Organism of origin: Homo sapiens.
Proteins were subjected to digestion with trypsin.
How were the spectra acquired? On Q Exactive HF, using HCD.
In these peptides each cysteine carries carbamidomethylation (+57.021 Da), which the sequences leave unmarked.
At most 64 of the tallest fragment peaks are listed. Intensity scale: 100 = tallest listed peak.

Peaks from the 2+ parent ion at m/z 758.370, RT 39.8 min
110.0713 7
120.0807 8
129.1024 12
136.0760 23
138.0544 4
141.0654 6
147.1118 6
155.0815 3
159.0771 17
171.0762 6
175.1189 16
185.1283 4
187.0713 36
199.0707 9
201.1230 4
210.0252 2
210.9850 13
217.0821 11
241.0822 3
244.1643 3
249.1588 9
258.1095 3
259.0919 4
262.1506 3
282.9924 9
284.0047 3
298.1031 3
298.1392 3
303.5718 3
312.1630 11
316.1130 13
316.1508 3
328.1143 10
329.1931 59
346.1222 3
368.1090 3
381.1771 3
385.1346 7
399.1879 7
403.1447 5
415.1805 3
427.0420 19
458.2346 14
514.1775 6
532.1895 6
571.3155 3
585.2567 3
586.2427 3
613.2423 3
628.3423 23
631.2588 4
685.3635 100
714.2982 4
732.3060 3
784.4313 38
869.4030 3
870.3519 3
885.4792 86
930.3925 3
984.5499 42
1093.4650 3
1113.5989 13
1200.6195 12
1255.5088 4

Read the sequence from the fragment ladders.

From precursor m/z 758.370 and charge 2+, the neutral mass comes to 1514.725 Da.

y fragments, read from the C-terminus, starting with one water and one proton (19.018):
y1 175.1189: +156.1011 = R
y3 329.1931: +154.0742 = a gap that may be G + P (this step gives no order)
y4 458.2346: +129.0415 = E
y5 571.3155: +113.0809 = L/I
y6 628.3423: +57.0268 = G
y7 685.3635: +57.0212 = G
y8 784.4313: +99.0678 = V
y9 885.4792: +101.0479 = T
y10 984.5499: +99.0707 = V
y11 1113.5989: +129.0490 = E
y12 1200.6195: +87.0206 = S
Remainder from the last y ion to MH+: 315.11 = a gap that may be E + W (this step gives no order)

b series, N-terminal end first, starting from the mass of a proton (1.007):
b? 187.0713: +186.0640 = a gap that may be W, or A + D, or E + G (this step gives no order)
b? 316.1130: +129.0417 = E
b? 403.1447: +87.0317 = S
b? 532.1895: +129.0448 = E
b? 631.2588: +99.0693 = V
b? 732.3060: +101.0472 = T

These singly charged ions give only part of the sequence: [186.0640]ESEVTVGGLE[154.0742]R. Any L could be I.

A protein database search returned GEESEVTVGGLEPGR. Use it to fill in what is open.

186.0640 = GE (calculated 186.064)
154.0742 = PG (calculated 154.074)
Whole peptide: calculated 1514.721 Da, measured 1514.725.

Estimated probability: 0.99
Fragment matches:
| m/z | ion |
|---|---|
| 175.1189 | y1 |
| 329.1931 | y3 |
| 458.2346 | y4 |
| 571.3155 | y5 |
| 628.3423 | y6 |
| 685.3635 | y7 |
| 784.4313 | y8 |
| 885.4792 | y9 |
| 984.5499 | y10 |
| 1113.5989 | y11 |
| 1200.6195 | y12 |
| 187.0713 | b2 |
| 316.1130 | b3 |
| 403.1447 | b4 |
| 532.1895 | b5 |
| 631.2588 | b6 |
| 732.3060 | b7 |
| 312.1630 | y3-NH3 |
| 298.1031 | b3-H2O |
| 385.1346 | b4-H2O |
| 514.1775 | b5-H2O |
| 613.2423 | b6-H2O |
| 714.2982 | b7-H2O |
| 159.0771 | a2 |
| 155.0815 | internal-PG |
| 199.0707 | internal-ES-H2O |
| 201.1230 | internal-VT |
| 217.0821 | internal-ES |
| 241.0822 | internal-EE-H2O |
| 259.0919 | internal-EE |
| 298.1392 | internal-SEV-H2O |
| 316.1508 | internal-SEV |
| 328.1143 | internal-EES-H2O |
| 346.1222 | internal-EES |